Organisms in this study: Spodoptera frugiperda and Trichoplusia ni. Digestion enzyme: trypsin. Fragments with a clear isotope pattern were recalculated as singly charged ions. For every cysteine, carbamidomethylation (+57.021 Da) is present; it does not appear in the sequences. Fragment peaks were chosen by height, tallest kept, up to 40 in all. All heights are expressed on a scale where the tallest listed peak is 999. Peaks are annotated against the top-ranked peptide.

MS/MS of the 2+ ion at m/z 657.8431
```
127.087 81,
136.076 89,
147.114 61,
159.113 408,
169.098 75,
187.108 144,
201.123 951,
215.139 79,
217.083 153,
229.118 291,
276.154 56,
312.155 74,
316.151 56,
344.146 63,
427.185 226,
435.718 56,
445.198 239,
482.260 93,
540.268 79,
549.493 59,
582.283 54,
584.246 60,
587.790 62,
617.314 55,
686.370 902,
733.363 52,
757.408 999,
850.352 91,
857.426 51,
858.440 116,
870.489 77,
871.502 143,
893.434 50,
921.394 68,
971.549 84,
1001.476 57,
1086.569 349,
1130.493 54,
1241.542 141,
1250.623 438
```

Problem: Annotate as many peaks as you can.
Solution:
y1 147.114
int. AP 169.098
a2 201.123
int. TI 215.139
int. DT 217.083
b2 229.118
y2 276.154
a3 316.151
b3 344.146
b4-18 427.185
b4 445.198
b5-18 540.268
y6 686.370
y7 757.408
y8 870.489
y9 971.549
y10 1086.569

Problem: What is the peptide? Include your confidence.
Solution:
1) DIDTIAPALEEK (confident)

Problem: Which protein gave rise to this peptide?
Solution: Uncharacterized protein LOC113494766 (LOC113494766, A0A7E5VL59, Trichoplusia ni), residues 202 to 213.